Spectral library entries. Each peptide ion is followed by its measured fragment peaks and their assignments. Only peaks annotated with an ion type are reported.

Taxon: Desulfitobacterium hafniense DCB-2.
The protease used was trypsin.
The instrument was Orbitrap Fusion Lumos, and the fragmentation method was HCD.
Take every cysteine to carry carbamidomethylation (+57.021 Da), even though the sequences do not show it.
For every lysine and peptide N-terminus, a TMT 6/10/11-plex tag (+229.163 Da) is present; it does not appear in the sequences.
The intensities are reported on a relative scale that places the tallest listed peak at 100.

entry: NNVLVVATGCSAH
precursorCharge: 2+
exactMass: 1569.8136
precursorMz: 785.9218
mz: [110.072, 133.044, 156.078, 159.078, 209.105, 213.162, 218.062, 227.116, 230.172, 314.149, 316.221, 327.206, 344.216, 430.265, 458.260, 474.181, 529.335, 531.203, 557.330, 632.251, 642.420, 653.388, 670.414, 703.289, 741.487, 752.457, 769.483, 840.556, 868.552, 939.589, 1040.639, 1097.660]
h: [44, 5, 100, 3, 6, 2, 2, 18, 11, 10, 4, 2, 11, 7, 29, 3, 20, 6, 40, 4, 4, 3, 59, 4, 5, 3, 54, 2, 25, 9, 3, 2]
annotation: ["immonium H", "immonium C(cam)", "y1", "int. TG", "y2-H2O", "int. VL", "int. GC", "y2", "tag ion", "y3", "a1", "int. NVL", "b1", "a2", "b2", "y4", "a3", "y5", "b3", "y6", "a4", "b4-NH3", "b4", "y7", "a5", "b5-NH3", "b5", "a6", "b6", "b7", "b8", "b9"]
Confidence: 99%

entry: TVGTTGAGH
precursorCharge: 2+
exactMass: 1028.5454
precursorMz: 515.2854
mz: [110.072, 156.078, 195.090, 213.100, 230.172, 284.138, 303.226, 331.221, 341.160, 402.296, 430.291, 442.209, 487.313, 506.279, 560.367, 570.350, 588.361, 661.415, 671.398, 689.410, 699.349, 728.420, 746.431, 789.474, 817.469, 846.495, 856.478, 874.491]
h: [58, 100, 14, 43, 15, 5, 5, 21, 5, 5, 13, 2, 13, 3, 4, 4, 15, 5, 3, 12, 2, 7, 35, 16, 29, 3, 3, 32]
annotation: ["immonium H", "y1", "y2-H2O", "y2", "tag ion", "y3", "a1", "b1", "y4", "a2", "b2", "y5", "b3", "precursor-H2O^2+", "a4", "b4-H2O", "b4", "a5", "b5-H2O", "b5", "y8", "b6-H2O", "b6", "a7", "b7", "a8", "b8-H2O", "b8"]
Confidence: 99%

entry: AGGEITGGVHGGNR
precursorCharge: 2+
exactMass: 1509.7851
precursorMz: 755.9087
mz: [110.072, 158.094, 175.121, 195.089, 230.172, 272.138, 273.215, 289.164, 301.210, 351.180, 358.232, 366.155, 386.182, 403.208, 415.254, 516.302, 523.242, 540.269, 544.298, 554.806, 583.317, 629.387, 657.383, 668.849, 696.358, 746.900, 747.393, 753.380, 758.431, 815.453, 844.484, 854.429, 872.475, 943.548, 967.514, 971.543, 1096.556, 1108.602, 1153.576, 1210.601]
h: [63, 8, 30, 13, 86, 13, 25, 8, 36, 7, 17, 15, 13, 20, 18, 23, 29, 14, 72, 17, 11, 13, 29, 8, 9, 26, 26, 28, 18, 17, 7, 34, 100, 44, 45, 72, 9, 10, 15, 69]
annotation: ["immonium H", "y1-NH3", "y1", "int. HG", "tag ion", "y2-NH3", "a1", "y2", "b1", "int. GGVH", "b2", "int. HGGN", "y4-NH3", "y4", "b3", "a4", "y5-NH3", "y5", "b4", "b10^2+", "b11^2+", "a5", "b5", "b13^2+", "y7", "precursor-H2O^2+", "precursor-NH3^2+", "y8", "b6", "b7", "a8", "y9", "b8", "a9", "y10", "b9", "y11", "b10", "y12", "y13"]
Confidence: 99%